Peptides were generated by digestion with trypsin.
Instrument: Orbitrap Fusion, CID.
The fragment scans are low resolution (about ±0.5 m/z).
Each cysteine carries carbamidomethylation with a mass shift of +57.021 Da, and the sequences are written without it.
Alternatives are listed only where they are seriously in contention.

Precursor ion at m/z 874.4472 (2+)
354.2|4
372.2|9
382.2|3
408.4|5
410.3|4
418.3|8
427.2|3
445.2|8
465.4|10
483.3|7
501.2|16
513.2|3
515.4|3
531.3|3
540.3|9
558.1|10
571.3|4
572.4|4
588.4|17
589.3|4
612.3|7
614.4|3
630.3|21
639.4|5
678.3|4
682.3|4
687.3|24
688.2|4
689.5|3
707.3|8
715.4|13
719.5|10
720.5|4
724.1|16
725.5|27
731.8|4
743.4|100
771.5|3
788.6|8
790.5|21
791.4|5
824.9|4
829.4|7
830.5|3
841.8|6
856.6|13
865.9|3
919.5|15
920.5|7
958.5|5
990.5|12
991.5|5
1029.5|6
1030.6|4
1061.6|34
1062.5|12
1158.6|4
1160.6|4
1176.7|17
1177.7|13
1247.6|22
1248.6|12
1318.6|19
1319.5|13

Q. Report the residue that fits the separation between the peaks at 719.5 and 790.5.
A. Spacing 71.0 -> alanine (A), residue mass 71.0.

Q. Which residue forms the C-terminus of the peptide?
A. R, arginine.

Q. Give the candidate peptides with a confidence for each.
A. {"TAEKAADAAEAMGITAAR": 0.99}

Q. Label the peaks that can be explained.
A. 418.3 (y4+); 483.3 (b5-H2O+); 501.2 (b5+); 571.3 (y6-NH3+); 572.4 (b6+); 588.4 (y6+); 589.3 (y6+ isotope); 687.3 (b7+); 688.2 (b7+ isotope); 719.5 (y7+); 720.5 (y7+ isotope); 724.1 (y15++); 788.6 (y16++); 790.5 (y8+); 791.4 (y8+ isotope); 829.4 (b9+); 830.5 (b9+ isotope); 919.5 (y9+); 920.5 (y9+ isotope); 958.5 (b10+); 990.5 (y10+); 991.5 (y10+ isotope); 1029.5 (b11+); 1030.6 (b11+ isotope); 1061.6 (y11+); 1062.5 (y11+ isotope); 1158.6 (y12-H2O+); 1160.6 (b12+); 1176.7 (y12+); 1177.7 (y12+ isotope); 1247.6 (y13+); 1248.6 (y13+ isotope); 1318.6 (y14+); 1319.5 (y14+ isotope)